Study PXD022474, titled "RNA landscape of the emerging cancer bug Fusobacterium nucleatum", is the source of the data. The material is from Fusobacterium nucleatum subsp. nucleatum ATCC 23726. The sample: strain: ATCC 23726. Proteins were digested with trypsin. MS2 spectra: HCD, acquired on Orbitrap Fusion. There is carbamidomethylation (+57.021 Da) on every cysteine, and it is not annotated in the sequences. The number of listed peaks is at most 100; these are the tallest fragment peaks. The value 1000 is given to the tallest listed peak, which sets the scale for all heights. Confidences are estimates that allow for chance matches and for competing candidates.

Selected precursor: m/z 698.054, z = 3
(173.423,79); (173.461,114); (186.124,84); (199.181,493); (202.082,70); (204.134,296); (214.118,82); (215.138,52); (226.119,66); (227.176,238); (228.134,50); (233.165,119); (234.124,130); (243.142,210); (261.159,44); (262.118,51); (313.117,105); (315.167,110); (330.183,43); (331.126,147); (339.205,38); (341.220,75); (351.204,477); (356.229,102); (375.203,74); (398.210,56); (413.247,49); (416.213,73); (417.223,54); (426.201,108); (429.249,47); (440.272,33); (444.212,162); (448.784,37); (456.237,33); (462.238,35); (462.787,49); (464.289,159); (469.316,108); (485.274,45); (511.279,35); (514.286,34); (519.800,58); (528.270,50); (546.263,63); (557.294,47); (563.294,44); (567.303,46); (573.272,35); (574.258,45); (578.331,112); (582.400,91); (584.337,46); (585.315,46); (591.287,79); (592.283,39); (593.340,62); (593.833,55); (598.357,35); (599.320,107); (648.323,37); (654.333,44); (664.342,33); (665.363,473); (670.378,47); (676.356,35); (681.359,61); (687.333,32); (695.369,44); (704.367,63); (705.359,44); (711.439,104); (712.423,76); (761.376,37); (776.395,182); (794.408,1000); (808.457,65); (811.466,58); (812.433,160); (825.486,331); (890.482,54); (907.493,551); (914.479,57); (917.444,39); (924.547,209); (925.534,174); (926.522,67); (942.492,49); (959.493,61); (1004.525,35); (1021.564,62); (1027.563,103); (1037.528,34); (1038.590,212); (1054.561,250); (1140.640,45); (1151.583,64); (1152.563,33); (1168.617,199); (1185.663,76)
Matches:
- ILNKIENVNFIESNLFGK [99%]
Explained intensity: 71%; Cleavages seen: 15 of 17; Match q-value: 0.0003; Species: Fusobacterium nucleatum
Labelled peaks:
- y2, 204.134
- y3, 351.204
- y4, 464.289
- y5, 578.331
- y6, 665.363
- y7, 794.408
- y8, 907.493
- y9, 1054.561
- y10, 1168.617
- y14(2+), 812.433
- b2, 227.176
- b3, 341.220
- b4, 469.316
- b5, 582.400
- b6, 711.439
- b6(2+), 356.229
- b7, 825.486
- b7(2+), 413.247
- b8, 924.547
- b8(2+), 462.787
- b9, 1038.590
- b9(2+), 519.800
- b10, 1185.663
- b10(2+), 593.340
- y2-H2O, 186.124
- y7-H2O, 776.395
- y9-NH3, 1037.528
- y10-NH3, 1151.583
- b7-NH3, 808.457
- b9-NH3, 1021.564
- b10-H2O(2+), 584.337
- a2, 199.181
- int. SN, 202.082
- int. NV, 214.118
- int. LN, 228.134
- int. FI-CO, 233.165
- int. NF-CO, 234.124
- int. FI, 261.159
- int. NF, 262.118
- int. ESN-H2O, 313.117
- int. SNL, 315.167
- int. ESN, 331.126
- int. NFI, 375.203
- int. IESN, 444.212
- int. SNLF, 462.238
- int. NKIE, 485.274